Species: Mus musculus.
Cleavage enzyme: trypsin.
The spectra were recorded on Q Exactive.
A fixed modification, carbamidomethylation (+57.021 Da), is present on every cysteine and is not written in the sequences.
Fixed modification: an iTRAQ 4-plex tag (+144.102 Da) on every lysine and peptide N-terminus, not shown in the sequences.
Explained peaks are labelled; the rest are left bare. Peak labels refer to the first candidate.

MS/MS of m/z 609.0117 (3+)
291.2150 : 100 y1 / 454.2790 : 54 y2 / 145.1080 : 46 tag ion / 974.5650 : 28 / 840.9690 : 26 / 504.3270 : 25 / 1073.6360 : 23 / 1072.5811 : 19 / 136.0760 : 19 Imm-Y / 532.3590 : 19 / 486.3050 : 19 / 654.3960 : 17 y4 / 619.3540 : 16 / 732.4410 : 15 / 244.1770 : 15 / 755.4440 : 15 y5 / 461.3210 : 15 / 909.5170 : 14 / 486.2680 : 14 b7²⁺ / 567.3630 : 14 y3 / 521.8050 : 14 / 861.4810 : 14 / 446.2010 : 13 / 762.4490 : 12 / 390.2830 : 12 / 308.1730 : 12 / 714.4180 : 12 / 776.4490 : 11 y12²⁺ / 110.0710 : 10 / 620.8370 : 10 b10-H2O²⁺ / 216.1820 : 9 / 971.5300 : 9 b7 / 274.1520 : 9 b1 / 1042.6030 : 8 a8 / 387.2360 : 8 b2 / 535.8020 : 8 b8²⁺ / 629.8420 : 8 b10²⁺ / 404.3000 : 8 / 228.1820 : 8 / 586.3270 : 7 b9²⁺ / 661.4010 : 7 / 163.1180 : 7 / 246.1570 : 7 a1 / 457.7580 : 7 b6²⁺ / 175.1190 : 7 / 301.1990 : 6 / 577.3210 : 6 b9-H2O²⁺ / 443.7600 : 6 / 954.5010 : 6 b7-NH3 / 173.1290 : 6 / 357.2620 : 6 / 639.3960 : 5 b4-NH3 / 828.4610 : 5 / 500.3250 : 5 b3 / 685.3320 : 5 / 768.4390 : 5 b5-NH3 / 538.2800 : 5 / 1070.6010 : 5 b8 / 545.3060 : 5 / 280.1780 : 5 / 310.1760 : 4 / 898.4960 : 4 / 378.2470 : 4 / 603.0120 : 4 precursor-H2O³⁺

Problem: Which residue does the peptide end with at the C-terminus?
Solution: K = lysine.

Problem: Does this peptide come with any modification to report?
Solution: Nope.

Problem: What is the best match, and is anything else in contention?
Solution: ELIREEGVTSLYK
Assignment confidence: very high
Not ruled out: -

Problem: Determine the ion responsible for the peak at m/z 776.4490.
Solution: The peak at m/z 776.4490 belongs to y12²⁺, i.e. the last 12 residues (LIREEGVTSLYK), charge 2+.

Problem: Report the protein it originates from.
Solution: Mitochondrial carnitine/acylcarnitine carrier protein (Slc25a20, Q9Z2Z6), residues 255 to 267.

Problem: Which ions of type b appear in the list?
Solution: b1, b2, b3, b6, b7, b8, b9 and b10.

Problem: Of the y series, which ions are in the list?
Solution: y1, y2, y3, y4, y5 and y12.